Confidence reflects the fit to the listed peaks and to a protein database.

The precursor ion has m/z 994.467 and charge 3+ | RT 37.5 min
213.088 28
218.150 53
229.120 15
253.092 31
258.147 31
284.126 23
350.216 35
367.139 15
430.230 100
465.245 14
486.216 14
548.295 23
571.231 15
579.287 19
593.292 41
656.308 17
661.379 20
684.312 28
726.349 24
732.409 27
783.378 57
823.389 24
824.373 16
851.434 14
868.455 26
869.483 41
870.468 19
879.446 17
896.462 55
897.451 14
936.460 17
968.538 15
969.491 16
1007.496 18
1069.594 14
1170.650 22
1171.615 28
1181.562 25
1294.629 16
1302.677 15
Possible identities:
1. SIGYSDLFC(+57.02)LSKDDLMEALTEYPDAK: 0.90
Mods: carbamidomethylation on C9 | Formula: C131H201N29O46S2 | Theoretical neutral mass: 2980.3722 Da | Intensity explained: 30% | Bonds covered: 7 of 25 | Measured neutral mass: 2980.379 Da
What each peak is:
m/z 430.230: y4
m/z 218.150: y2
m/z 593.292: y5
m/z 258.147: b3
m/z 823.389: y7
m/z 284.126: int PDA
m/z 1007.496: y9
m/z 936.460: y8

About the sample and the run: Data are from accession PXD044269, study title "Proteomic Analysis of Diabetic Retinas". Source species: Mus musculus. Sample details: strain: C57BL/6J; material: retina; extract: global proteome (no glycan enrichment). Enzyme used for proteolysis: trypsin. Tandem mass spectra were obtained on LTQ Orbitrap Velos by means of HCD fragmentation.